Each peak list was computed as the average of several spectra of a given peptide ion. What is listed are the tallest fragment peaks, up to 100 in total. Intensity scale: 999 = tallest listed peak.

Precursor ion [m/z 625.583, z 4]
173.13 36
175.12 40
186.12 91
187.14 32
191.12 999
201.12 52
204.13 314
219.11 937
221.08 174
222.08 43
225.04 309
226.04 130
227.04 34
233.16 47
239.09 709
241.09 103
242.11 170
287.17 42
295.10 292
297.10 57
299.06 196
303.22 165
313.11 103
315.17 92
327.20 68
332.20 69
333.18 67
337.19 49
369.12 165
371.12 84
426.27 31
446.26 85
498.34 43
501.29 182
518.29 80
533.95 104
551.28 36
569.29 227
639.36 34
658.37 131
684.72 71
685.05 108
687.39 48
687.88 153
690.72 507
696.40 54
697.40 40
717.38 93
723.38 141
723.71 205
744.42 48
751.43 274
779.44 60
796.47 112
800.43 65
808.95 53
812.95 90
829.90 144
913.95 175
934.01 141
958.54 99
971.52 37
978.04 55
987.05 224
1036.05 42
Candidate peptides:
1) AFLPGSLVDVRPVRDT[Phospho]LHLEGK	confident, 98%
Chemical formula: C109H180N31O34P | Calculated mass: 2498.3047 Da | Matched intensity: 45% | Backbone bonds with an ion: 7 of 21 | Species: Escherichia coli
Annotated peaks:
204.13  y2
333.18  y3
446.26  y4
696.40  y6
800.43  y13(2+)
533.95  y13(3+)
723.38  y19(3+)
219.11  b2
332.20  b3
186.12  y2-18
315.17  y3-18
779.44  y7-98
751.43  y13-98(2+)
808.95  y14-98(2+)
958.54  y17-98(2+)
987.05  y18-98(2+)
191.12  a2
242.11  internal PGS
569.29  internal PGSLVD
697.40  y6 13C
723.71  y19(3+) 13C

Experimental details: Sample from Escherichia coli. Ions fragmented via HCD.